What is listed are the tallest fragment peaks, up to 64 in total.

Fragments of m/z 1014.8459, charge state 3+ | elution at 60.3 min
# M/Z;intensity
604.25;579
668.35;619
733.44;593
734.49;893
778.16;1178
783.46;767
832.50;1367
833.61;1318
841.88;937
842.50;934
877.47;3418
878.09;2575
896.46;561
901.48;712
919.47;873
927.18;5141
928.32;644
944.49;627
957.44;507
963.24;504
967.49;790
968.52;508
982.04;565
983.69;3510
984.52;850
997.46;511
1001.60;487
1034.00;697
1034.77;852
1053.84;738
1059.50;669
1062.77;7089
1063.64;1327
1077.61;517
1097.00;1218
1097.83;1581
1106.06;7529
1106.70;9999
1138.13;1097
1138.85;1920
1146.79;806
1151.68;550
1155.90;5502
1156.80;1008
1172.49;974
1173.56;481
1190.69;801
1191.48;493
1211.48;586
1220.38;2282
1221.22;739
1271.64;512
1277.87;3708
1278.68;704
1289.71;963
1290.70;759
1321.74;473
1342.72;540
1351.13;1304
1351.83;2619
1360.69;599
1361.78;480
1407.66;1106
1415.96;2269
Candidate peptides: {"VLEFDEVSGTLVAQSGC[+57.0215]VLAALDEHVGAR": 0.99}
Elemental formula: C131H212N36O45S
Theoretical neutral mass: 3041.5128 Da
Error: +1.0 ppm
Species: Chlamydomonas reinhardtii
Stretches of unproven order: V1-L2, G16-V18, L19-A20, E24-R29
Assignments: b5 (604.25) | y6 (668.35) | b6 (733.44) | y14++ (734.49) | y15++ (778.16) | y7 (783.46) | b7 (832.50) | y16++ (841.88) | y17++ (877.47) | y8 (896.46) | b8 (919.47) | y18++ (927.18) | y9 (967.49) | y9 isotope (968.52) | y19++ (983.69) | y20++ (1034.00) | b10-H2O (1059.50) | y21++ (1062.77) | b10 (1077.61) | y22++ (1106.06) | y23-H2O++ (1146.79) | y11 (1151.68) | y23++ (1155.90) | b11-H2O (1172.49) | b11-H2O isotope (1173.56) | b11 (1190.69) | y24++ (1220.38) | b12-H2O (1271.64) | y25++ (1277.87) | b12 (1289.71) | b12 isotope (1290.70) | y26++ (1351.13) | b13 (1360.69) | b13 isotope (1361.78) | y27++ (1415.96)

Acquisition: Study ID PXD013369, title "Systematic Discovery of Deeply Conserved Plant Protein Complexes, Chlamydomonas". Organism(s): Chlamydomonas reinhardtii. Experimental condition: run type: fraction series; material: whole cells; fraction: 50. The proteins had been digested by trypsin. These are CID spectra. Low-resolution MS/MS; allow 0.5 m/z on fragment masses.